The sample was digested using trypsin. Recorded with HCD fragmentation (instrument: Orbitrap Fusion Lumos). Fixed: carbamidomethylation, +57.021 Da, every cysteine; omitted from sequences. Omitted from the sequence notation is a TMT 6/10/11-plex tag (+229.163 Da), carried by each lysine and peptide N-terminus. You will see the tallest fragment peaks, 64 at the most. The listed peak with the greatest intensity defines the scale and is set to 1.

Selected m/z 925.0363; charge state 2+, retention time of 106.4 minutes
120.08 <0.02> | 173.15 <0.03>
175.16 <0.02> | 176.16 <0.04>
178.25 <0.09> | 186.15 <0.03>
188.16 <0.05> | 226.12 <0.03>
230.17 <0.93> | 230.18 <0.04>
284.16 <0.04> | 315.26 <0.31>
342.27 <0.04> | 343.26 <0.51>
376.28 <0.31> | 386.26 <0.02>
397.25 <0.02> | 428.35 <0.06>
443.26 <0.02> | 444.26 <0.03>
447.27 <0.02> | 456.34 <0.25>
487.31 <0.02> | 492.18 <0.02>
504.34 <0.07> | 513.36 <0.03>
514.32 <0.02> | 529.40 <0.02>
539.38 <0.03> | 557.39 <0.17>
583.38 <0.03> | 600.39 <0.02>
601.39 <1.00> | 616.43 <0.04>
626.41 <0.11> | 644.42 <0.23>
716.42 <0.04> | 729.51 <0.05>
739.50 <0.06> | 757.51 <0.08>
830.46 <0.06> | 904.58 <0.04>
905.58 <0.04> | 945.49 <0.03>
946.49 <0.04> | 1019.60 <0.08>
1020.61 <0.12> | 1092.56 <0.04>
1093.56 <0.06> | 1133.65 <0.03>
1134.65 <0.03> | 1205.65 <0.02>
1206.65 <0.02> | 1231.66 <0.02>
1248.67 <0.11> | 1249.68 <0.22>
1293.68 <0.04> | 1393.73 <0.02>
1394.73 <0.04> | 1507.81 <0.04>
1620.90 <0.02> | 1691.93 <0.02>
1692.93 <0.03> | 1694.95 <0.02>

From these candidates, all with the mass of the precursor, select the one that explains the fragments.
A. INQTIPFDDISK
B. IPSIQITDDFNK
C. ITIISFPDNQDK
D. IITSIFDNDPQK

D - IITSIFDNDPQK. A count of matched b and y ions gives 2 for A, 2 for B, 7 for C and 18 for D.

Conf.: very strong
Annotated peaks: y3 = 601.39, tag ion = 230.17, b1 = 343.26, y1 = 376.28, a1 = 315.26, b2 = 456.34, b4 = 644.42, b3 = 557.39, b4-H2O = 626.41, b9 = 1248.67, b5 = 757.51, b7 = 1019.60, y2 = 504.34, y5 = 830.46, a2 = 428.35, b5-H2O = 739.50, a5 = 729.51, b6 13C = 905.58, a4 = 616.43, y7 = 1092.56, y4 = 716.42, b6 = 904.58, y6 13C = 946.49, b8 13C = 1134.65, y6 = 945.49, int(PQ) = 226.12, y3-H2O = 583.38, b8 = 1133.65, b3-H2O = 539.38, int(FDND) = 492.18, F immonium = 120.08, y2-NH3 = 487.31, y8 13C = 1206.65, y8 = 1205.65, a3 = 529.40, y10 = 1393.73